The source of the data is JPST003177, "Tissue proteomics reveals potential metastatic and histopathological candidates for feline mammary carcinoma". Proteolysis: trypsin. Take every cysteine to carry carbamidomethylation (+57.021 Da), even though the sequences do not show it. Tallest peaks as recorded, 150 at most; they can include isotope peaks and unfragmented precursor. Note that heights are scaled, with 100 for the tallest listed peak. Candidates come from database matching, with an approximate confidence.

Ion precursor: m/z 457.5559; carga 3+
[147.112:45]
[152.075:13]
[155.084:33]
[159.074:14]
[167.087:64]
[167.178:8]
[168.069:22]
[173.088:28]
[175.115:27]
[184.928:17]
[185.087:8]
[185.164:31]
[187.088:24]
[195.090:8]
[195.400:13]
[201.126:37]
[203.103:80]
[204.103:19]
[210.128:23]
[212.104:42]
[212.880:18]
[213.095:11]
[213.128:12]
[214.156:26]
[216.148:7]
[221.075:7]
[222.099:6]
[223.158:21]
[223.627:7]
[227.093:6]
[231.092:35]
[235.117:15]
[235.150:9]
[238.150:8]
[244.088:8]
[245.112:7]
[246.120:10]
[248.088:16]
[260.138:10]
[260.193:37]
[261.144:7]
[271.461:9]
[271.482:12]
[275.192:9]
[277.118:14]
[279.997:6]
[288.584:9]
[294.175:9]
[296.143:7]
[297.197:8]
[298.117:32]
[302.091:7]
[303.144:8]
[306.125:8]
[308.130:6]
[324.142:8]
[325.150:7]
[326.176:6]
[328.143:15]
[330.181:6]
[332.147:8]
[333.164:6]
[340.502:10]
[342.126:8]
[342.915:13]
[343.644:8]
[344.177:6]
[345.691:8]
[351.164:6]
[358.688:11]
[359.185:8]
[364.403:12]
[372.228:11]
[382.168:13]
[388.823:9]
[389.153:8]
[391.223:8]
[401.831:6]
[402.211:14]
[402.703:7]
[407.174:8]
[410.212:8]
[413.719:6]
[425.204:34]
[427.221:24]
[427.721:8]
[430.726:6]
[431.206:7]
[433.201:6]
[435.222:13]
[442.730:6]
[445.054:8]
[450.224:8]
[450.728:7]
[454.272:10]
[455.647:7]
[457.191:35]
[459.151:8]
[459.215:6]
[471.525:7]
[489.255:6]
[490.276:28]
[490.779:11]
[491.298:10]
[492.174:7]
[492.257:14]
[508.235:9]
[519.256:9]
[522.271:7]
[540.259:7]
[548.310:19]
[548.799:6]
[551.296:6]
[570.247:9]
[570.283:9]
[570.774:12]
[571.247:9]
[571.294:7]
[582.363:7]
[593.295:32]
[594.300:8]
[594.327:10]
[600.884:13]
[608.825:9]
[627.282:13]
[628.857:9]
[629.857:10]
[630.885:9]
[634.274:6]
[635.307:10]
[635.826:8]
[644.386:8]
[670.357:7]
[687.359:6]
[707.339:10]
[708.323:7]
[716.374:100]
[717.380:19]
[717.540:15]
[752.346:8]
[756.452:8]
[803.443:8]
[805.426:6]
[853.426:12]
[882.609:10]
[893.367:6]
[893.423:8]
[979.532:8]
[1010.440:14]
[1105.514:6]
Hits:
1) TETWHPETEIK - confident
Modified residues: none; Molecular formula: C61H91N15O21; Mass error: -4.0 ppm; Share of listed intensity explained: 24%; Residues the ladder does not order: T8-E9
Ion assignments: 147.112 (y_1); 203.103 (a_2); 231.092 (b_2); 260.193 (y_2); 328.143 (b_5²⁺); 332.147 (b_3); 344.177 (internal TEI); 358.688 (y_6²⁺); 427.221 (y_7²⁺); 427.721 (y_7²⁺ iso1); 457.191 (internal PETE); 490.276 (y_4); 570.774 (y_9²⁺); 635.307 (y_10²⁺); 716.374 (y_6); 717.380 (y_6 iso1); 752.346 (b_6); 853.426 (y_7)